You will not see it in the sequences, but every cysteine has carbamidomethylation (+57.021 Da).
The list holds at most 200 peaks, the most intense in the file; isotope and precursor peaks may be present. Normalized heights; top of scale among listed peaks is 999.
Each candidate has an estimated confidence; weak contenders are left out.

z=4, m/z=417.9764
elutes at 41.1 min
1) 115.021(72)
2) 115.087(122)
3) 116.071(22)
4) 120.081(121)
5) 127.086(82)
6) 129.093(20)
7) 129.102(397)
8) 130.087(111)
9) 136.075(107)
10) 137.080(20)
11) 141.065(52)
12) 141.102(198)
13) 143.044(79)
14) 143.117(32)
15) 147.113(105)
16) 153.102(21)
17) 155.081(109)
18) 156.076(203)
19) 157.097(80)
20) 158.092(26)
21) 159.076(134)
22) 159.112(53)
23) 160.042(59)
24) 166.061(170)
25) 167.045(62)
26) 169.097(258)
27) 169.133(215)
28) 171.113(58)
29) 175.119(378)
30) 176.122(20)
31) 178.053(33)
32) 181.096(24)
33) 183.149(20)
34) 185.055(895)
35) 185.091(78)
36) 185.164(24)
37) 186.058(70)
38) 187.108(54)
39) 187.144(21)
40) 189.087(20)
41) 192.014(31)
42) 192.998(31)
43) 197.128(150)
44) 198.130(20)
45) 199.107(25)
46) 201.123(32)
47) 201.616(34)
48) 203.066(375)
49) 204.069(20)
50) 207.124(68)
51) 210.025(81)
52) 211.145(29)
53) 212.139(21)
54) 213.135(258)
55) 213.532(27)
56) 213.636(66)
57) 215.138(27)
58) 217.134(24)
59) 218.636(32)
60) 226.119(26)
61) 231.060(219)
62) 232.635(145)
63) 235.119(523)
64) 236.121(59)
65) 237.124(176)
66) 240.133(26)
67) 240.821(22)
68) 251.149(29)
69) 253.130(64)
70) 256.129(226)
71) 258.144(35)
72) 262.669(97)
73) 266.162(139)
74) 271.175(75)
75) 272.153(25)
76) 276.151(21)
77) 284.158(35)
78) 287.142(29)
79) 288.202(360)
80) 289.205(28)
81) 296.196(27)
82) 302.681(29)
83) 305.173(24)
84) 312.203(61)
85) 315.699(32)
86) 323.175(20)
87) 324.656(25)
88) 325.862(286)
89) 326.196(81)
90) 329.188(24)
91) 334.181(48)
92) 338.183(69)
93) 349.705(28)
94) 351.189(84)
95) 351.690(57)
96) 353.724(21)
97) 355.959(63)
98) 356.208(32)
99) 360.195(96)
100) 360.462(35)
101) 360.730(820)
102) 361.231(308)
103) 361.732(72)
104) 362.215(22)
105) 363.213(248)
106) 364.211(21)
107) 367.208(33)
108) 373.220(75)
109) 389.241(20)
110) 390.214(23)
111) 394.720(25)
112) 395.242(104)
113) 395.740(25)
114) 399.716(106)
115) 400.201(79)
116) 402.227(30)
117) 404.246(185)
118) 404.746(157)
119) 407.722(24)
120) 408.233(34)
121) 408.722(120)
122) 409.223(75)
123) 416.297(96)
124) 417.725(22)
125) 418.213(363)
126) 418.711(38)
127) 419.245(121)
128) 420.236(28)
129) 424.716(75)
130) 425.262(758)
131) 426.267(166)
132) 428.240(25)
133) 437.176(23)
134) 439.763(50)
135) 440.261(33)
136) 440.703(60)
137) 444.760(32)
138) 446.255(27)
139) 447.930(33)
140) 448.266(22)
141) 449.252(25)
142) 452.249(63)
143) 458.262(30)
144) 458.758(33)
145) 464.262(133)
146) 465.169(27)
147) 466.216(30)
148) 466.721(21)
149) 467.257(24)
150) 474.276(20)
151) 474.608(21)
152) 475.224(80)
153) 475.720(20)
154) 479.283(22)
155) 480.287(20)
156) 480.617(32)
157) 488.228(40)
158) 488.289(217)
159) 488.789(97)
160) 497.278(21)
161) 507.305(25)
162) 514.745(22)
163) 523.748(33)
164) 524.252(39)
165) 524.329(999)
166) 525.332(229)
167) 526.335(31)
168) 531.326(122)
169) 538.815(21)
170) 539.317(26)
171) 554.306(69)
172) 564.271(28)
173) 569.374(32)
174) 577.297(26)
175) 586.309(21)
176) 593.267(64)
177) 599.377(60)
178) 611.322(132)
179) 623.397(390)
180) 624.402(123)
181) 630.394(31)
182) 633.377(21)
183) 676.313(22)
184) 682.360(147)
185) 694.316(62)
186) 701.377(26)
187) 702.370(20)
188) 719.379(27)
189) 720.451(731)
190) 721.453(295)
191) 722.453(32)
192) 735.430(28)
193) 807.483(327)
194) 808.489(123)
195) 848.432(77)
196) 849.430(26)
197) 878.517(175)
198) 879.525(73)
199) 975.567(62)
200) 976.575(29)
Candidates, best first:
1. DDPHKTPASPVVHIR (high)
PTMs: none
Molecular formula: C73H117N23O22
Calculated mass: 1667.8744 Da
Precursor mass error: +1.3 ppm
Matched intensity: 63%
Cleavages seen: 13 of 14
Protein match: Heterogeneous nuclear ribonucleoprotein L (HNRNPL, P14866)
Position in protein: 93-107
Species: Homo sapiens
Precursor neutral mass: 1667.876 Da
Fragment matches: internal AS-H2O = 141.07 | internal PA-CO = 141.10 | internal SP-CO = 157.10 | y1-NH3 = 158.09 | internal AS = 159.08 | internal PA = 169.10 | internal PV-CO = 169.13 | internal TP-CO = 171.11 | y1 = 175.12 | y1 13C = 176.12 | internal TP-H2O = 181.10 | internal SP = 185.09 | internal PV = 197.13 | internal PV 13C = 198.13 | internal TP = 199.11 | a2 = 203.07 | a2 13C = 204.07 | internal PH-CO = 207.12 | y3 2+ = 213.14 | y3 2+ 13C = 213.64 | b2 = 231.06 | internal PH = 235.12 | internal PH 13C = 236.12 | y6 3+ = 240.82 | internal HI = 251.15 | internal PAS = 256.13 | y4 2+ = 262.67 | internal HK = 266.16 | y2-NH3 = 271.18 | internal SPV = 284.16 | y2 = 288.20 | y2 13C = 289.21 | internal PVV = 296.20 | y5 2+ = 312.20 | y9 3+ = 325.86 | y9 3+ 13C = 326.20 | y13 4+ = 360.46 | y6 2+ = 360.73 | y6 2+ 13C = 361.23 | y6 2+ 13C2 = 361.73 | internal PHK = 363.21 | internal HKT = 367.21 | y7-H2O 2+ = 395.24 | y7-H2O 2+ 13C = 395.74 | y7 2+ = 404.25 | y7 2+ 13C = 404.75 | y3-NH3 = 408.23 | y3 = 425.26 | y3 13C = 426.27 | a4 = 437.18 | y8 2+ = 439.76 | y8 2+ 13C = 440.26 | y12 3+ = 447.93 | y12 3+ 13C = 448.27 | internal PASPV = 452.25 | internal PHKT = 464.26 | b4 = 465.17 | b9-H2O 2+ = 466.22 | b9-H2O 2+ 13C = 466.72 | b9 2+ = 475.22 | y9-H2O 2+ = 479.28 | y9 2+ = 488.29 | y9 2+ 13C = 488.79 | y4-NH3 = 507.31 | b10-H2O 2+ = 514.75 | b10 2+ = 523.75 | b10 2+ 13C = 524.25 | y4 = 524.33 | y4 13C = 525.33 | y4 13C2 = 526.34 | y10 2+ = 538.82 | y10 2+ 13C = 539.32 | b11-H2O 2+ = 564.27 | b5 = 593.27 | y5 = 623.40 | y5 13C = 624.40 | b6 = 694.32 | y6 = 720.45 | y6 13C = 721.45 | y6 13C2 = 722.45 | y7 = 807.48 | y7 13C = 808.49 | y8 = 878.52 | y8 13C = 879.53 | y9 = 975.57 | y9 13C = 976.58

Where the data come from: The sample was obtained from Homo sapiens. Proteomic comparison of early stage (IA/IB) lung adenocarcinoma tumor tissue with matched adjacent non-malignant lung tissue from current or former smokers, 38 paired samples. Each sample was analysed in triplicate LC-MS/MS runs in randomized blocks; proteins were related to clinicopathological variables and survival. The sample: material: lung tissue; clinical group: adjacent non-malignant lung tissue; method: nanoLC-MS/MS, Q Exactive Plus, data-dependent, label-free. Fragmentation was done with HCD.